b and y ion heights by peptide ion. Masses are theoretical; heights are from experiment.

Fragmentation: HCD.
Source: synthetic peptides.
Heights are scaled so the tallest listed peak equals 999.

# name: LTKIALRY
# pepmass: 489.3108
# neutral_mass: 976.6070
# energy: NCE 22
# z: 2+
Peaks
    mz:182.081 ab:65 <y1>
    mz:215.139 ab:191 <b2>
    mz:338.182 ab:48 <y2>
    mz:343.234 ab:153 <b3>
    mz:382.245 ab:999 <y6++>
    mz:398.774 ab:267 <b7++>
    mz:432.769 ab:484 <y7++>
    mz:451.266 ab:91 <y3>
    mz:456.318 ab:207 <b4>
    mz:522.303 ab:485 <y4>
    mz:527.355 ab:46 <b5>
    mz:635.388 ab:699 <y5>
    mz:640.439 ab:22 <b6>
    mz:763.482 ab:382 <y6>
    mz:864.530 ab:61 <y7>
$$$$

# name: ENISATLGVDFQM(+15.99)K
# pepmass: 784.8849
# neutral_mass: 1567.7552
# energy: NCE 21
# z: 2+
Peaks
    mz:147.113 ab:31 <y1>
    mz:244.093 ab:224 <b2>
    mz:294.148 ab:69 <y2>
    mz:357.177 ab:147 <b3>
    mz:422.207 ab:49 <y3>
    mz:444.209 ab:77 <b4>
    mz:515.246 ab:76 <b5>
    mz:569.275 ab:99 <y4>
    mz:606.800 ab:27 <y11++>
    mz:616.294 ab:107 <b6>
    mz:663.342 ab:94 <y12++>
    mz:684.302 ab:355 <y5>
    mz:729.378 ab:164 <b7>
    mz:783.371 ab:169 <y6>
    mz:840.392 ab:999 <y7>
    mz:885.468 ab:104 <b9>
    mz:953.476 ab:316 <y8>
    mz:1000.495 ab:23 <b10>
    mz:1054.524 ab:370 <y9>
    mz:1125.561 ab:178 <y10>
    mz:1212.593 ab:354 <y11>
    mz:1325.677 ab:35 <y12>
$$$$

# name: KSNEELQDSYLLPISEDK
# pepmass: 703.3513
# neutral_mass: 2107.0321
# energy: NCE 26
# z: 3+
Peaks
    mz:147.113 ab:4 <y1>
    mz:262.140 ab:24 <y2>
    mz:344.679 ab:216 <y6++>
    mz:351.177 ab:5 <b6++>
    mz:391.182 ab:18 <y3>
    mz:401.221 ab:63 <y7++>
    mz:415.206 ab:19 <b7++>
    mz:459.220 ab:17 <b4>
    mz:472.720 ab:22 <b8++>
    mz:478.214 ab:84 <y4>
    mz:516.236 ab:51 <b9++>
    mz:588.262 ab:58 <b5>
    mz:591.298 ab:28 <y5>
    mz:597.767 ab:46 <b10++>
    mz:654.309 ab:80 <b11++>
    mz:688.351 ab:999 <y6>
    mz:701.346 ab:85 <b6>
    mz:704.354 ab:36 <y12++>
    mz:710.851 ab:20 <b12++>
    mz:801.435 ab:316 <y7>
    mz:829.405 ab:41 <b7>
    mz:914.519 ab:239 <y8>
    mz:944.432 ab:53 <b8>
    mz:1031.464 ab:121 <b9>
    mz:1077.583 ab:60 <y9>
    mz:1164.615 ab:25 <y10>
    mz:1194.527 ab:201 <b10>
    mz:1279.642 ab:24 <y11>
    mz:1307.611 ab:131 <b11>
    mz:1420.695 ab:41 <b12>
$$$$

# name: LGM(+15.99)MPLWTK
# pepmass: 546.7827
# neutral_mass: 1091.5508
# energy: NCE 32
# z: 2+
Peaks
    mz:147.113 ab:119 <y1>
    mz:171.113 ab:132 <b2>
    mz:248.160 ab:182 <y2>
    mz:318.148 ab:296 <b3>
    mz:322.692 ab:22 <y5++>
    mz:388.212 ab:5 <y6++>
    mz:434.240 ab:227 <y3>
    mz:449.189 ab:63 <b4>
    mz:461.730 ab:73 <y7++>
    mz:490.241 ab:20 <y8++>
    mz:546.241 ab:36 <b5>
    mz:547.324 ab:45 <y4>
    mz:644.377 ab:999 <y5>
    mz:659.326 ab:25 <b6>
    mz:775.417 ab:297 <y6>
    mz:845.405 ab:17 <b7>
    mz:922.453 ab:103 <y7>
    mz:946.453 ab:4 <b8>
    mz:979.474 ab:398 <y8>
$$$$

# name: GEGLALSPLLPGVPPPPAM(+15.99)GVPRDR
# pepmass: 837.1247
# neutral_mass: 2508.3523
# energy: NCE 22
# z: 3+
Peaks
    mz:175.119 ab:36 <y1>
    mz:187.071 ab:46 <b2>
    mz:244.093 ab:127 <b3>
    mz:272.154 ab:12 <y4++>
    mz:350.198 ab:9 <y6++>
    mz:357.177 ab:146 <b4>
    mz:428.214 ab:212 <b5>
    mz:507.761 ab:5 <y9++>
    mz:541.298 ab:314 <b6>
    mz:543.300 ab:19 <y4>
    mz:556.287 ab:18 <y10++>
    mz:604.814 ab:32 <y11++>
    mz:628.330 ab:405 <b7>
    mz:642.368 ab:7 <y5>
    mz:653.340 ab:480 <y12++>
    mz:702.874 ab:10 <y13++>
    mz:725.383 ab:12 <b8>
    mz:731.385 ab:22 <y14++>
    mz:779.912 ab:957 <y15++>
    mz:836.454 ab:93 <y16++>
    mz:892.996 ab:29 <y17++>
    mz:941.522 ab:999 <y18++>
    mz:951.551 ab:227 <b10>
    mz:985.038 ab:622 <y19++>
    mz:1041.580 ab:245 <y20++>
    mz:1077.099 ab:189 <y21++>
    mz:1162.151 ab:9 <y23++>
    mz:1204.694 ab:78 <b13>
$$$$

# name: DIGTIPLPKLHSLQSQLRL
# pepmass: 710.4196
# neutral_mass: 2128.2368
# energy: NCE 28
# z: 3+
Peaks
    mz:132.102 ab:29 <y1>
    mz:229.118 ab:77 <b2>
    mz:286.140 ab:31 <b3>
    mz:387.187 ab:121 <b4>
    mz:401.287 ab:7 <y3>
    mz:500.271 ab:32 <b5>
    mz:541.309 ab:8 <y9++>
    mz:597.324 ab:11 <b6>
    mz:597.851 ab:6 <y10++>
    mz:616.378 ab:21 <y5>
    mz:710.408 ab:999 <b7>
    mz:710.425 ab:999 <y12++>
    mz:744.436 ab:17 <y6>
    mz:766.967 ab:25 <y13++>
    mz:800.956 ab:39 <b15++>
    mz:815.494 ab:820 <y14++>
    mz:857.520 ab:12 <y7>
    mz:872.036 ab:100 <y15++>
    mz:922.559 ab:30 <y16++>
    mz:944.552 ab:31 <y8>
    mz:951.070 ab:194 <y17++>
    mz:1081.611 ab:32 <y9>
    mz:1194.695 ab:13 <y10>
$$$$

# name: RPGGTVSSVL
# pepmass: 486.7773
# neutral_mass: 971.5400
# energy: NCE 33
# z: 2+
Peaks
    mz:132.102 ab:374 <y1>
    mz:231.170 ab:113 <y2>
    mz:235.130 ab:8 <b5++>
    mz:254.161 ab:13 <b2>
    mz:284.664 ab:60 <b6++>
    mz:328.180 ab:31 <b7++>
    mz:368.204 ab:12 <b4>
    mz:371.696 ab:50 <b8++>
    mz:421.230 ab:21 <b9++>
    mz:469.252 ab:247 <b5>
    mz:568.320 ab:169 <b6>
    mz:655.352 ab:147 <b7>
    mz:742.384 ab:999 <b8>
    mz:841.453 ab:402 <b9>
$$$$

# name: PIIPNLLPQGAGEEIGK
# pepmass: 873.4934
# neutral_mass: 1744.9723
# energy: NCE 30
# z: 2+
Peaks
    mz:147.113 ab:39 <y1>
    mz:204.134 ab:79 <y2>
    mz:211.144 ab:999 <b2>
    mz:317.218 ab:40 <y3>
    mz:324.228 ab:271 <b3>
    mz:446.261 ab:24 <y4>
    mz:493.251 ab:21 <y10++>
    mz:535.324 ab:58 <b5>
    mz:632.325 ab:38 <y6>
    mz:648.408 ab:98 <b6>
    mz:703.362 ab:43 <y7>
    mz:711.883 ab:177 <y14++>
    mz:760.384 ab:98 <y8>
    mz:761.492 ab:73 <b7>
    mz:768.425 ab:84 <y15++>
    mz:985.495 ab:902 <y10>
    mz:1098.579 ab:179 <y11>
    mz:1211.663 ab:69 <y12>
    mz:1325.706 ab:36 <y13>
    mz:1422.759 ab:721 <y14>
    mz:1535.843 ab:40 <y15>
$$$$

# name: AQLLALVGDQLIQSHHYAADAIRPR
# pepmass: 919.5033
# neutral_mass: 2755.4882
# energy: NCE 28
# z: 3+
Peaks
    mz:175.119 ab:106 <y1>
    mz:200.103 ab:585 <b2>
    mz:272.172 ab:71 <y2>
    mz:313.187 ab:539 <b3>
    mz:364.214 ab:68 <y6++>
    mz:426.271 ab:131 <b4>
    mz:497.308 ab:158 <b5>
    mz:610.392 ab:153 <b6>
    mz:612.394 ab:193 <y5>
    mz:697.358 ab:95 <y12++>
    mz:938.500 ab:353 <y16++>
    mz:996.014 ab:107 <y17++>
    mz:1024.525 ab:999 <y18++>
    mz:1074.059 ab:685 <y19++>
    mz:1130.601 ab:514 <y20++>
    mz:1166.120 ab:632 <y21++>
    mz:1222.661 ab:432 <y22++>
    mz:1279.203 ab:313 <y23++>
$$$$

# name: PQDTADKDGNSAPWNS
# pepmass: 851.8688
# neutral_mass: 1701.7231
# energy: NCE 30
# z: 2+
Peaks
    mz:220.093 ab:102 <y2>
    mz:226.119 ab:382 <b2>
    mz:341.146 ab:322 <b3>
    mz:406.172 ab:115 <y3>
    mz:436.193 ab:9 <b8++>
    mz:442.193 ab:113 <b4>
    mz:503.225 ab:999 <y4>
    mz:513.230 ab:111 <b5>
    mz:521.725 ab:14 <b10++>
    mz:565.241 ab:18 <b11++>
    mz:574.262 ab:113 <y5>
    mz:600.760 ab:45 <b12++>
    mz:628.257 ab:297 <b6>
    mz:631.276 ab:13 <y12++>
    mz:649.286 ab:65 <b13++>
    mz:661.294 ab:10 <y6>
    mz:742.326 ab:44 <b14++>
    mz:756.352 ab:98 <b7>
    mz:775.337 ab:8 <y7>
    mz:799.348 ab:42 <b15++>
    mz:832.358 ab:15 <y8>
    mz:871.379 ab:96 <b8>
    mz:928.401 ab:28 <b9>
    mz:947.385 ab:8 <y9>
    mz:1042.444 ab:96 <b10>
    mz:1075.480 ab:43 <y10>
    mz:1129.476 ab:70 <b11>
    mz:1190.507 ab:33 <y11>
    mz:1200.513 ab:624 <b12>
    mz:1261.544 ab:25 <y12>
    mz:1297.566 ab:9 <b13>
    mz:1362.592 ab:13 <y13>
    mz:1477.619 ab:52 <y14>
    mz:1483.645 ab:24 <b14>
$$$$

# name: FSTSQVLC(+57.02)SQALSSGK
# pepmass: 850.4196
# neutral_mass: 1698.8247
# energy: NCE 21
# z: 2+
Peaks
    mz:147.113 ab:281 <y1>
    mz:291.166 ab:317 <y3>
    mz:378.198 ab:637 <y4>
    mz:551.246 ab:285 <b5>
    mz:650.314 ab:600 <b6>
    mz:733.369 ab:400 <y14++>
    mz:763.398 ab:493 <b7>
    mz:776.885 ab:270 <y15++>
    mz:777.410 ab:984 <y8>
    mz:923.429 ab:375 <b8>
    mz:937.441 ab:953 <y9>
    mz:1050.525 ab:999 <y10>
    mz:1149.593 ab:599 <y11>
    mz:1322.641 ab:272 <b12>
$$$$

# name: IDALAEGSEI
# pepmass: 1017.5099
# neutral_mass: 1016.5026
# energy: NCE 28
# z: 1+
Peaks
    mz:229.118 ab:94 <b2>
    mz:261.145 ab:51 <y2>
    mz:300.155 ab:999 <b3>
    mz:348.177 ab:47 <y3>
    mz:405.198 ab:53 <y4>
    mz:413.239 ab:222 <b4>
    mz:484.277 ab:285 <b5>
    mz:534.241 ab:258 <y5>
    mz:605.278 ab:251 <y6>
    mz:613.319 ab:250 <b6>
    mz:670.341 ab:127 <b7>
    mz:718.362 ab:52 <y7>
    mz:757.373 ab:111 <b8>
    mz:789.399 ab:35 <y8>
    mz:886.415 ab:118 <b9>
$$$$

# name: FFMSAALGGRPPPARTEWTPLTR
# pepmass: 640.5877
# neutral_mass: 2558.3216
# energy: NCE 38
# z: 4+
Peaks
    mz:175.119 ab:242 <y1>
    mz:295.144 ab:238 <b2>
    mz:486.303 ab:43 <y4>
    mz:597.992 ab:41 <y16+++>
    mz:635.687 ab:32 <y17+++>
    mz:659.366 ab:111 <y18+++>
    mz:683.045 ab:127 <y19+++>
    mz:712.055 ab:543 <y20+++>
    mz:724.367 ab:33 <b20+++>
    mz:755.736 ab:999 <y21+++>
    mz:761.412 ab:294 <y13++>
    mz:773.430 ab:89 <y6>
    mz:804.758 ab:271 <y22+++>
    mz:1003.521 ab:61 <y8>
$$$$